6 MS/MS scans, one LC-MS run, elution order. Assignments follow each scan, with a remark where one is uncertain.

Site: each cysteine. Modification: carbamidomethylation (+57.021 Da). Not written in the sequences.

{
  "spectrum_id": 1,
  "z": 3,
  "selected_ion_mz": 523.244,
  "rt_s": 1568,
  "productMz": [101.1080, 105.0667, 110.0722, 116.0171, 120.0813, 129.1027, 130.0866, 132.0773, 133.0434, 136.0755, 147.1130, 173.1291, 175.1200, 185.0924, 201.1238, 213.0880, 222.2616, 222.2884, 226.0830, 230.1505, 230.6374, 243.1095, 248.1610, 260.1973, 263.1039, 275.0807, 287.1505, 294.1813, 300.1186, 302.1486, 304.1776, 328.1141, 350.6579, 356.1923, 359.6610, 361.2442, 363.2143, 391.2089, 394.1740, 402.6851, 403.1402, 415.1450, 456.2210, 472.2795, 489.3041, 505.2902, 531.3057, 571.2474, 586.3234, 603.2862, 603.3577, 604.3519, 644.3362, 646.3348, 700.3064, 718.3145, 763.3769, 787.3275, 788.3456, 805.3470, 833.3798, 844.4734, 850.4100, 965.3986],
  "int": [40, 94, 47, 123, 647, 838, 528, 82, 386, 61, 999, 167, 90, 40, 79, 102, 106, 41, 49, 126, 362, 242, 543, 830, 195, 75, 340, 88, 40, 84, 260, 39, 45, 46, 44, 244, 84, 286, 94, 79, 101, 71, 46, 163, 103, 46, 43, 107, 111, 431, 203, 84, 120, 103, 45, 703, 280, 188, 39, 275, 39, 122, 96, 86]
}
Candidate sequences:
- FRSPDDSCNQLTK (confidence 99%)
Order taken from the database: F1-R2, P4-D5, C8-N9
Labelled peaks: Imm-K (101.1080); Imm-F (120.0813); y1-18 (129.1027); y1-17 (130.0866); Imm-C(cam) (133.0434); y1 (147.1130); internal-SP (185.0924); internal-PD (213.0880); y2-18 (230.1505); internal-NQ (243.1095); y2 (248.1610); internal-CN (275.0807); b2-17 (287.1505); internal-SPD (300.1186); b5(2+) (302.1486); b2 (304.1776); internal-PDD (328.1141); b6-18(2+) (350.6579); internal-NQL (356.1923); b6(2+) (359.6610); y3 (361.2442); a3 (363.2143); b3 (391.2089); b7-18(2+) (394.1740); internal-CNQ (403.1402); internal-SPDD (415.1450); internal-RSPD (456.2210); y4-17 (472.2795); y4 (489.3041); y5-17 (586.3234); b5 (603.2862); b6-18 (700.3064); b6 (718.3145); y6 (763.3769); b7 (805.3470); y7-17 (833.3798); y7 (850.4100)

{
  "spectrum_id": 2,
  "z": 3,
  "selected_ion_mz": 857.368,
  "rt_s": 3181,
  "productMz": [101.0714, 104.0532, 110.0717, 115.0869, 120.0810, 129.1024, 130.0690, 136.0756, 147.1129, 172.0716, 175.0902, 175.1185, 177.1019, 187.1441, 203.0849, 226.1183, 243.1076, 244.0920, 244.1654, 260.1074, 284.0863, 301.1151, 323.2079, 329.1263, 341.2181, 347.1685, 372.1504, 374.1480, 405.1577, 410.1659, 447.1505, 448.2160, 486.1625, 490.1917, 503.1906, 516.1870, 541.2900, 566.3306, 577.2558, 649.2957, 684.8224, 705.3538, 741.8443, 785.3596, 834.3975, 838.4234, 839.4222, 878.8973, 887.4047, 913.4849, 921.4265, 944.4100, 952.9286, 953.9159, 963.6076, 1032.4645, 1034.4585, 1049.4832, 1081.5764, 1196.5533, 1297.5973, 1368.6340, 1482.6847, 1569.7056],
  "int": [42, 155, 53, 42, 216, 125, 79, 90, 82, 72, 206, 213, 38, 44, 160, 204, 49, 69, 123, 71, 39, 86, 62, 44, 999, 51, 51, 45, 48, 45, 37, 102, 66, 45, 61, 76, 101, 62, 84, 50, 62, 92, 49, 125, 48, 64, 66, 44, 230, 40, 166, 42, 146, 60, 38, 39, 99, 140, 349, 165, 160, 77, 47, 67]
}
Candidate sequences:
- MAGNEYMGFSNATFQSEKETGDR (confidence 99%)
Order taken from the database: M1-A2, G8-F9, G21-D22
Labelled peaks: Imm-Q (101.0714); Imm-M (104.0532); Imm-F (120.0810); Imm-Y (136.0756); internal-GN (172.0716); a2 (175.0902); y1 (175.1185); b2 (203.0849); internal-AGN (243.1076); internal-NE (244.0920); b3 (260.1074); internal-GNE (301.1151); y3 (347.1685); internal-AGNE (372.1504); b4 (374.1480); y4 (448.2160); b5-17 (486.1625); b5 (503.1906); y5 (577.2558); y11(2+) (649.2957); y12(2+) (684.8224); y6 (705.3538); y13(2+) (741.8443); y14(2+) (785.3596); y7 (834.3975); y16-17(2+) (878.8973); y16(2+) (887.4047); y8 (921.4265); y17-17(2+) (944.4100); y17(2+) (952.9286); y9-17 (1032.4645); y18(2+) (1034.4585); y9 (1049.4832); y10 (1196.5533); y11 (1297.5973); y12 (1368.6340); y13 (1482.6847); y14 (1569.7056)

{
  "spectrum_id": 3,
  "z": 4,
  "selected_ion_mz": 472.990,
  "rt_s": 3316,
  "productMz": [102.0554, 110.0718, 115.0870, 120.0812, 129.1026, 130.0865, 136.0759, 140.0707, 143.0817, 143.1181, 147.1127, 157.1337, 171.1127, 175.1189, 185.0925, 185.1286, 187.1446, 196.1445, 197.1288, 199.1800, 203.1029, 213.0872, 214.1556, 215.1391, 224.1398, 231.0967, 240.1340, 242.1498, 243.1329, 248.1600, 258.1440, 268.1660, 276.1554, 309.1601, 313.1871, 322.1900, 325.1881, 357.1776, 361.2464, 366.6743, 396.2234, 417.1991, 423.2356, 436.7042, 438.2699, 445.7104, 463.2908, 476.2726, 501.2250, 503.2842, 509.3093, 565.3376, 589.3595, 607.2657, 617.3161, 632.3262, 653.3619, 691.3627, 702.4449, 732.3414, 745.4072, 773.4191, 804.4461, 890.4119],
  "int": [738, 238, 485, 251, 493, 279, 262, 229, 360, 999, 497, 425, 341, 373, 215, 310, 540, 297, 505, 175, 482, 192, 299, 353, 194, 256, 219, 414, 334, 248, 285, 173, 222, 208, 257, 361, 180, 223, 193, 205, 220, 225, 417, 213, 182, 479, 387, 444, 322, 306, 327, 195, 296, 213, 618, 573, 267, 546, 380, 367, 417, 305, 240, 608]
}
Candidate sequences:
- LATLGALETEGTDGHTFR (confidence 90%)
Order taken from the database: L1-A2, T3-E10, G14-H15
Labelled peaks: Imm-E (102.0554); Imm-H (110.0718); Imm-F (120.0812); a2 (157.1337); y1 (175.1189); b2 (185.1286); internal-LGA (242.1498); b3-18 (268.1660); y5(2+) (309.1601); y2 (322.1900); y6(2+) (366.6743); y7(2+) (417.1991); y3 (423.2356); y8-18(2+) (436.7042); b5-18 (438.2699); y8(2+) (445.7104); y9-18(2+) (501.2250); b6-18 (509.3093); y5 (617.3161); y6 (732.3414); y8 (890.4119)

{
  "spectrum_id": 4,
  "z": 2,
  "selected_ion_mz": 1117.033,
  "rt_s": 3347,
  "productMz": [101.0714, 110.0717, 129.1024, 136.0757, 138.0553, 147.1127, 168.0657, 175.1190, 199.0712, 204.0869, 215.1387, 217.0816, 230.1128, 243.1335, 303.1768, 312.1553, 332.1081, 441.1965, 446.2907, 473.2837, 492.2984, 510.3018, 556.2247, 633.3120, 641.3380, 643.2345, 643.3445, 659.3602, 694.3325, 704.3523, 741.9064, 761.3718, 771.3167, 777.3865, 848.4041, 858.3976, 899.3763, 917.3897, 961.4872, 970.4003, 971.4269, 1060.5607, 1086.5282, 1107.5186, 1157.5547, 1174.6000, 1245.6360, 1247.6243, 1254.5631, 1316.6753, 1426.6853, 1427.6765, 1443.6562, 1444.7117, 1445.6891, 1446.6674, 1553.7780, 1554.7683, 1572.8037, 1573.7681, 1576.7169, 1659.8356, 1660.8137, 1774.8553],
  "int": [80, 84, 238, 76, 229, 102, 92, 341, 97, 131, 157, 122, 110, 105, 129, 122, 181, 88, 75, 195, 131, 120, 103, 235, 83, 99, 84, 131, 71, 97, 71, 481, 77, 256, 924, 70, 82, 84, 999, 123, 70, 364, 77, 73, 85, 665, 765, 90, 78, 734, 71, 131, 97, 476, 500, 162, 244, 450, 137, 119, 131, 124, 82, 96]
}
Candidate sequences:
- ELSEN(deam)SQQAANVLSGACGLQR (confidence 85%)
- ELSENSQ(deam)QAANVLSGACGLQR (confidence 10%)
Localization is not certain.
Order taken from the database: E1-L2, S3-E4, G18-L19
Labelled peaks (top candidate): Imm-Q (101.0714); y1 (175.1190); internal-SE-18 (199.0712); a2 (215.1387); internal-SE (217.0816); b2 (243.1335); y2 (303.1768); b3-18 (312.1553); internal-SEN(deam) (332.1081); b4-18 (441.1965); y4 (473.2837); b5-18 (556.2247); y5 (633.3120); y6 (704.3523); y7 (761.3718); b7-18 (771.3167); y8 (848.4041); b8-18 (899.3763); b8 (917.3897); y9 (961.4872); b9-18 (970.4003); y10 (1060.5607); y11 (1174.6000); y12 (1245.6360); b12-18 (1254.5631); y13 (1316.6753); y15-18 (1554.7683); y15 (1572.8037); y16 (1659.8356); y17 (1774.8553)

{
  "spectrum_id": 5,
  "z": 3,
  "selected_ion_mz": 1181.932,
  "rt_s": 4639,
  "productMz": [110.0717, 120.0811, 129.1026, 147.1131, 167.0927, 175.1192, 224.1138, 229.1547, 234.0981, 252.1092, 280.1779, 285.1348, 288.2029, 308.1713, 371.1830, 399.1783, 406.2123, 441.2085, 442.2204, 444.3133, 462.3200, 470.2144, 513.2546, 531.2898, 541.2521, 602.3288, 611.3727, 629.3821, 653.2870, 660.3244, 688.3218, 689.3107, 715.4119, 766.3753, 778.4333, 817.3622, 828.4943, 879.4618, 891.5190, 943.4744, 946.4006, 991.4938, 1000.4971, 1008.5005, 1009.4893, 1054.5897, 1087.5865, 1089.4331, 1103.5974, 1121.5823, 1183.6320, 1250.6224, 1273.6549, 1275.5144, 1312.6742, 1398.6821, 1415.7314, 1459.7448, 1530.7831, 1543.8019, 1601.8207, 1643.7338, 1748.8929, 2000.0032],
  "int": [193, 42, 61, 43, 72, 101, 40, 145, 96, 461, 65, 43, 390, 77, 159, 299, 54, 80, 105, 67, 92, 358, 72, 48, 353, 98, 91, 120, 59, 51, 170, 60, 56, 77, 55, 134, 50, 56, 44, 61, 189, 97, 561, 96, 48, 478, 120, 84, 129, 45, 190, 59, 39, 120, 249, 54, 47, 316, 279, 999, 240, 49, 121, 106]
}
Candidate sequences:
- (carb)-YPKLISYSYMVRGGHFAAFEEPELLAQDIR (confidence 99%)
Order taken from the database: Y1-R12, F16-A17, P22-E23, Q27-D28
Labelled peaks: Imm-H (110.0717); Imm-F (120.0811); y1 (175.1192); internal-GGH (252.1092); y2 (288.2029); internal-GGHF (399.1783); y4 (531.2898); y5 (602.3288); y6 (715.4119); y7 (828.4943); y16(2+) (943.4744); y18-18(2+) (991.4938); y18(2+) (1000.4971); y9 (1054.5897); y10 (1183.6320); y11 (1312.6742); y12 (1459.7448); y13 (1530.7831); b13 (1601.8207); y15 (1748.8929); y18 (2000.0032)

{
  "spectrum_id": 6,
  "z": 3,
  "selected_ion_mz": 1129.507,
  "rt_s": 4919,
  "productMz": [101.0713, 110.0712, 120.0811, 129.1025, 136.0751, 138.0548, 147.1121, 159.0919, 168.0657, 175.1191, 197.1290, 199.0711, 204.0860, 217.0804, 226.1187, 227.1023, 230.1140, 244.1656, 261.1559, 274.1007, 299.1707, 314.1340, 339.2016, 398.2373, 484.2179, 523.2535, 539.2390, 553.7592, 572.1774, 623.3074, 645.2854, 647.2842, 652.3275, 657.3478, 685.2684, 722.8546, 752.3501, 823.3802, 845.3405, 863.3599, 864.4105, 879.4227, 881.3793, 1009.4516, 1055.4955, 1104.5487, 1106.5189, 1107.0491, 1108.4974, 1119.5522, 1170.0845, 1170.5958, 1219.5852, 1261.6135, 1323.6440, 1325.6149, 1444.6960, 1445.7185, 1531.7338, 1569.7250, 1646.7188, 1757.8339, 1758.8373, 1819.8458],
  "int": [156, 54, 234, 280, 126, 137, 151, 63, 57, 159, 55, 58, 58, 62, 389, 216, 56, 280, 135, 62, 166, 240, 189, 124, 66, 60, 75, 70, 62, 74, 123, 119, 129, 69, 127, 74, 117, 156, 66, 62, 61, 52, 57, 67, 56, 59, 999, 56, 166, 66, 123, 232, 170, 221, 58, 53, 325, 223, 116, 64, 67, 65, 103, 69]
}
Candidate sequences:
- SEGFELYNNSTQN(deam)GSPESPQLPWAEYSEPK (confidence 45%)
- SEGFELYNNSTQNGSPESPQLPWAEYSEPK picked at isotope +1 (confidence 15%)
- SEGFELYN(deam)NSTQNGSPESPQLPWAEYSEPK (confidence 10%)
- SEGFELYNN(deam)STQNGSPESPQLPWAEYSEPK (confidence 10%)
Labelled peaks (top candidate): Imm-Q (101.0713); Imm-F (120.0811); y1-18 (129.1025); Imm-Y (136.0751); y1 (147.1121); Imm-W (159.0919); b2-18 (199.0711); b2 (217.0804); internal-PQ (226.1187); internal-PE (227.1023); internal-TQ (230.1140); y2 (244.1656); b3 (274.1007); internal-SPE (314.1340); internal-PQL (339.2016); internal-PWAE (484.2179); y9(2+) (553.7592); y5 (623.3074); b6-18 (645.2854); internal-PWAEY (647.2842); internal-PESPQL (652.3275); y12(2+) (722.8546); y6 (752.3501); y7 (823.3802); y15(2+) (879.4227); y8 (1009.4516); y9 (1106.5189); y10 (1219.5852); y12 (1444.6960); y13 (1531.7338); y15 (1757.8339); y15 iso1 (1758.8373)

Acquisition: organism=Homo sapiens. Proteins were proteolysed with trypsin. The data were collected using HCD fragmentation.